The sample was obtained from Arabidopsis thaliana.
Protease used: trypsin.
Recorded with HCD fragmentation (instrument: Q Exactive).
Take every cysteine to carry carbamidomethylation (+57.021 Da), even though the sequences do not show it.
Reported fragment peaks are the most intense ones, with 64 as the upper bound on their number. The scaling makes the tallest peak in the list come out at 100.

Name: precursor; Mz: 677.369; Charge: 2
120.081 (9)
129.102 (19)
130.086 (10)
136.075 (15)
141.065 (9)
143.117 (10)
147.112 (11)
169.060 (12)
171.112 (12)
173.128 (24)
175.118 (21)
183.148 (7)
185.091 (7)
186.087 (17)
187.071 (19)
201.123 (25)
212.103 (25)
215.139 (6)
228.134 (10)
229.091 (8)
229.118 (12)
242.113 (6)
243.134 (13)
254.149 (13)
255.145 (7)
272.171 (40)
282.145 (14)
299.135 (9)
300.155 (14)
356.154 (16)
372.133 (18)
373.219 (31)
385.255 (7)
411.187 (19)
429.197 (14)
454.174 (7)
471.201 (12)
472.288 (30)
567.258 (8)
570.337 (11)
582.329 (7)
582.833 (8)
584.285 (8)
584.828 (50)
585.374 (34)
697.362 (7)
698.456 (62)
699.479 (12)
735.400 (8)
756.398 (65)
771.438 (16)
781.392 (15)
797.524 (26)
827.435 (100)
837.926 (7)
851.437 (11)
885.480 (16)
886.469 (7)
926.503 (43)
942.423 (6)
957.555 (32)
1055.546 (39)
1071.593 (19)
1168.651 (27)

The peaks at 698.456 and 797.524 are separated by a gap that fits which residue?
Taking the difference yields 99.068, in agreement with valine (V), residue mass 99.068.

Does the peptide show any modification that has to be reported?
Nope.

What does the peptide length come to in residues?
Number of residues: 12.

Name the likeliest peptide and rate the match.
ANPNCVLIVTPR - 0.99

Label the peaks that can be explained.
* 169.060 = b2-NH3
* 175.118 = y1
* 186.087 = b2
* 255.145 = a3
* 272.171 = y2
* 372.133 = internal PNC
* 373.219 = y3
* 471.201 = internal PNCV
* 472.288 = y4
* 584.285 = internal PNCVL
* 584.828 = y10^2
* 585.374 = y5
* 698.456 = y6
* 797.524 = y7
* 957.555 = y8
* 1071.593 = y9
* 1168.651 = y10